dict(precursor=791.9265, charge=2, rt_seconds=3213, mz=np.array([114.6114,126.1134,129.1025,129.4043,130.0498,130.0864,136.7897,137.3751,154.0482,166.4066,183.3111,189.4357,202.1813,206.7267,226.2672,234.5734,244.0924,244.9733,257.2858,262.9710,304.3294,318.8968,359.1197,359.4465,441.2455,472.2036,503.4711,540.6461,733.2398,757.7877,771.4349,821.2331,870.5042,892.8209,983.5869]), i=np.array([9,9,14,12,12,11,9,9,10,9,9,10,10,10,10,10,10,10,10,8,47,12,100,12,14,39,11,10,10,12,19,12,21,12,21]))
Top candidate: (ac)-SNDLQIVSPNTKPK (99%)
Theoretical neutral mass: 1581.8362 Da
Matched intensity: 47%
Bonds covered: 7 of 13
Observed mass: 1581.838 Da
Stretches of unproven order: S8-K14
Fragment ions: y1-H2O (129.1025) | b1 (130.0498) | y1-NH3 (130.0864) | b2 (244.0924) | b3 (359.1197) | int. PNTK (441.2455) | b4 (472.2036) | y7 (771.4349) | y8 (870.5042) | y9 (983.5869)

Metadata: Protease for the digest: trypsin. Acquisition was done on Q Exactive.